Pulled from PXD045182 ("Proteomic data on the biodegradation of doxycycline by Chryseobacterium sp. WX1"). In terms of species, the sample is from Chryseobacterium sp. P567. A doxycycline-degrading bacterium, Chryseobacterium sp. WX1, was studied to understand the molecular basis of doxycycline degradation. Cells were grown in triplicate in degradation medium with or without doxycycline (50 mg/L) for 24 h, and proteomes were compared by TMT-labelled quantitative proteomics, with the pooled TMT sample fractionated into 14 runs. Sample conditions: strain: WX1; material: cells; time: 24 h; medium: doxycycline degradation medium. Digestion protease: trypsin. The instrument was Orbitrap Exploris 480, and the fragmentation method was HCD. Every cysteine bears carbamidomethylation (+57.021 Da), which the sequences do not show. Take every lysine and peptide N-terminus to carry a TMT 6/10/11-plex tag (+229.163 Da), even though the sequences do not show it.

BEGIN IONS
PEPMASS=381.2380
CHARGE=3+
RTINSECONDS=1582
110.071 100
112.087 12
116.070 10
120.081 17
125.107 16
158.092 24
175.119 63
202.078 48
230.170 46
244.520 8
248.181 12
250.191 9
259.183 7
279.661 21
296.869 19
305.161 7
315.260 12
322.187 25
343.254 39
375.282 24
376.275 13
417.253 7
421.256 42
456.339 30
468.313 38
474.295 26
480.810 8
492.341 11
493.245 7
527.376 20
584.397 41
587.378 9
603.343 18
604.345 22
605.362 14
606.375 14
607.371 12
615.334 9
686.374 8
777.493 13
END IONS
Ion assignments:
- 110.071: immonium H
- 112.087: immonium R-NH3
- 120.081: immonium F
- 158.092: y1-NH3
- 175.119: y1
- 230.170: tag ion
- 279.661: y4^2
- 305.161: y2-NH3
- 315.260: a1
- 322.187: y2
- 343.254: b1
- 421.256: y3
- 456.339: b2
- 527.376: b3
- 584.397: b4
- 615.334: y5
- 686.374: y6
Peptide candidates:
- LIAGHVFR	0.99
Modifications: only the fixed ones | Calculated monoisotopic mass: 1140.6971 Da | Share of listed intensity explained: 59% | Bond coverage: 7 of 7 | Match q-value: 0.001 | Protein: Exosortase F system-associated protein (EU348_17570, A0A411DRB2) | Residues: 52-59 | Order not shown by the fragments: none